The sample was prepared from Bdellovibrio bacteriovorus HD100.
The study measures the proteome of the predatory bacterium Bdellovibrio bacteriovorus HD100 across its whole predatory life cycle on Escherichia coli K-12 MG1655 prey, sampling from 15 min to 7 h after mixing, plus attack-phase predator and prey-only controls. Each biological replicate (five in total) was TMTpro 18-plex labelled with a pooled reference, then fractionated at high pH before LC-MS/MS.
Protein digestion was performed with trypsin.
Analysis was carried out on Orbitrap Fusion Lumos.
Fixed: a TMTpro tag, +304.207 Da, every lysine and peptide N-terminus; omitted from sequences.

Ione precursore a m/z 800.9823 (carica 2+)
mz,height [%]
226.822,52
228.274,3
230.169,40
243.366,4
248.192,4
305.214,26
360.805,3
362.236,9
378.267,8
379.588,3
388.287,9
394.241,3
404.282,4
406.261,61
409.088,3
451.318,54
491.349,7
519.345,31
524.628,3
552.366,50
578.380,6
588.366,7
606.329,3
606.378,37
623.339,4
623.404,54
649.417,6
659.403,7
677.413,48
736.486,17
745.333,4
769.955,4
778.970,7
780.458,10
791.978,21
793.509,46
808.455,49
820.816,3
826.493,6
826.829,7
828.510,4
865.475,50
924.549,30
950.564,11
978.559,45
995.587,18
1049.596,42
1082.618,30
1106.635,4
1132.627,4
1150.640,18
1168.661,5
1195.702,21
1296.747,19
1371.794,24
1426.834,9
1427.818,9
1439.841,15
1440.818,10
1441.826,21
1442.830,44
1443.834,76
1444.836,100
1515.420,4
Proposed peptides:
* TLSAMGLATK (prob. 99%)
PTMs: only the fixed ones | Formula: C58[13C]14H127N13[15N]4O20S | Calculated mass: 1599.9515 Da | Mass error: -0.9 ppm | Share of listed intensity explained: 61% | Source protein: Acyl-CoA desaturase (Bd3068, Q6MIT0) | Location: 257-266 | Residues the ladder does not order: none
Fragment matches:
- b1, 406.26
- y3, 623.40
- y1, 451.32
- y2, 552.37
- b6, 865.48
- b5, 808.46
- b4, 677.41
- y5, 793.51
- b7, 978.56
- b8, 1049.60
- b3, 606.38
- b2, 519.35
- y6, 924.55
- y8, 1082.62
- intact tag, 305.21
- y9, 1195.70
- prec-H2O++, 791.98
- b9, 1150.64
- y7, 995.59
- y4, 736.49
- a7, 950.56
- a5, 780.46
- a1, 378.27
- b3-H2O, 588.37
- a2, 491.35
- b4-H2O, 659.40
- a4, 649.42
- a3, 578.38
- b9-H2O, 1132.63